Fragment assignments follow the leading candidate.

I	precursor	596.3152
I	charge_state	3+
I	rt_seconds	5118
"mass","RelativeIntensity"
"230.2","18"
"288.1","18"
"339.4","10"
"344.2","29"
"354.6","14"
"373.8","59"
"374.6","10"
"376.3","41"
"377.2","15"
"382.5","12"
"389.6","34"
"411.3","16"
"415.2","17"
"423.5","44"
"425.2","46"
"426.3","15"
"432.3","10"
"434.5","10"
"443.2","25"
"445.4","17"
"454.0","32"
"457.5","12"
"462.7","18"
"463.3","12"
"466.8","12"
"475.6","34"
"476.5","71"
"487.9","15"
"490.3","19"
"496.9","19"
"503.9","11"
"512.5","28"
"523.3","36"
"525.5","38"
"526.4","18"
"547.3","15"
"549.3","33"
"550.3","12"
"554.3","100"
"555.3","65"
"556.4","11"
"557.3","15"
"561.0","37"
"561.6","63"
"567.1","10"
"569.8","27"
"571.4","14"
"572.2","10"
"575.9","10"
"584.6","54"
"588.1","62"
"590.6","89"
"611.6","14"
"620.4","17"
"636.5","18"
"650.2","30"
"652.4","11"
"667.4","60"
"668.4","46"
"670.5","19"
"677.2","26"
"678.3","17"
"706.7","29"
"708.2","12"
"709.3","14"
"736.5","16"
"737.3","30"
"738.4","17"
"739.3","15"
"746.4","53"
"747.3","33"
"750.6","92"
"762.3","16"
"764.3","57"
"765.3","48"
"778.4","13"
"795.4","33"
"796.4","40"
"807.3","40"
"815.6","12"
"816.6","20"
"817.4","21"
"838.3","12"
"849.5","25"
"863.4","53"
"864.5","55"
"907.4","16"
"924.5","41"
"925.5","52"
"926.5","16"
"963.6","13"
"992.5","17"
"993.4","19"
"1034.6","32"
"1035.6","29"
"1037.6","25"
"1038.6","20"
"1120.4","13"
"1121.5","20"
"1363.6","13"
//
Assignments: y2 at 288.1 | y3 at 425.2 | y3 isotope at 426.3 | b6++ at 432.3 | y7++ at 462.7 | b7-H2O++ at 487.9 | b7++ at 496.9 | y8++ at 512.5 | b3 at 549.3 | b3 isotope at 550.3 | y4 at 554.3 | b8++ at 561.0 | prec-H2O+++ at 590.6 | y5 at 667.4 | b4 or y11++ at 677.2 | b11++ at 750.6 | b5 at 764.3 | y6-NH3 at 778.4 | y6 at 795.4 | b12++ at 807.3 | b6 at 863.4 | y7-NH3 at 907.4 | y7 at 924.5 | b7 at 992.5 | b8 at 1120.4
Leading candidate: (+229.16)-FGDQSVEQIEHLR (secure, 99%)
Mods: a TMT 6/10/11-plex tag on the N-terminus
Molecular formula: C75[13C]4H124N21[15N]O25
Calculated mass: 1785.9213 Da
Cleavages seen: 9 of 12
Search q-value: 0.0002
Protein: TBC1 domain family member 8 (TBC1D8, O95759)
Species: Homo sapiens
Observed mass: 1785.924 Da
Stretches of unproven order: F1-D3, Q4-S5

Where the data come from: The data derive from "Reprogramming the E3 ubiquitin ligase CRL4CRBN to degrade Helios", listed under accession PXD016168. Sampled organism(s): Homo sapiens. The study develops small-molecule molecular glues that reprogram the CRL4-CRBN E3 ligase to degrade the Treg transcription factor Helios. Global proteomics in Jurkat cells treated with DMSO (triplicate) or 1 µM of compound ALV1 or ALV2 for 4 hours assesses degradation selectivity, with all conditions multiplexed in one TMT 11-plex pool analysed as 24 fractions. The peptides come from proteins digested with trypsin. The fragmentation method was CID, and the measurements were made on Orbitrap Fusion Lumos. MS2 resolution: low (0.5 m/z tolerance).